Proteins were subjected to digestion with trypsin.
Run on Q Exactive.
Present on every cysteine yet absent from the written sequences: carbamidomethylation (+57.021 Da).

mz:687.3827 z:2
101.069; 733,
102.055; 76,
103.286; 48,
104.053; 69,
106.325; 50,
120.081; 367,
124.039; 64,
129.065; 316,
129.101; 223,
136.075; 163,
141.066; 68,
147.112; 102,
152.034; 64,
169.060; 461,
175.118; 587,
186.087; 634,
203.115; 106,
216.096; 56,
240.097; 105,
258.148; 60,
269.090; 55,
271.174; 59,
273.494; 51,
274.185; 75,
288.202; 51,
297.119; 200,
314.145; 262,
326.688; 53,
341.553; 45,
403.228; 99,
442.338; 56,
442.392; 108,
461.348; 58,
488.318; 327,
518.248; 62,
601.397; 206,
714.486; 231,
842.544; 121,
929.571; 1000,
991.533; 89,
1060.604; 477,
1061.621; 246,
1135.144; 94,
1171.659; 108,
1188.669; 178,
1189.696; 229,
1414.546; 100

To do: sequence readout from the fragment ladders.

From precursor m/z 687.3827 and charge 2+, the neutral mass comes to 1372.751 Da.

Stepping through the y ions from the C-terminus, beginning from water plus a proton (19.018):
y1 175.118: +156.100 = R
y2 288.202: +113.084 = L/I
y4 488.318: +200.116 = possibly L/I + S, or T + V
y5 601.397: +113.079 = L/I
y6 714.486: +113.089 = L/I
y7 842.544: +128.058 = Q
y8 929.571: +87.027 = S
y9 1060.604: +131.033 = M
y10 1188.669: +128.065 = Q
From the last y ion to the intact peptide (MH+): 185.09 = possibly A + N, or G + Q

b series, N-terminal residue first, counted from a proton (1.007):
b2 186.087: +185.080 = possibly A + N, or G + Q
b3 314.145: +128.058 = Q

So far the sequence reads [185.080 Da]QMSQLL[200.116 Da]LR, with masses in place of the unread parts. Each L may be isoleucine.

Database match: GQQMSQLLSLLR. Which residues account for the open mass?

The gap of 185.080 is GQ, calculated 185.080.
The gap of 200.116 is SL, calculated 200.116.
The peptide's calculated mass is 1372.750 Da.

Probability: 99%
Fragment assignments:
101.069  Q immonium
104.053  M immonium
169.060  b2-NH3+
175.118  y1+
186.087  b2+
216.096  int SQ
271.174  y2-NH3+
288.202  y2+
297.119  b3-NH3+
314.145  b3+
488.318  y4+
601.397  y5+
714.486  y6+
842.544  y7+
929.571  y8+
1060.604  y9+
1171.659  y10-NH3+
1188.669  y10+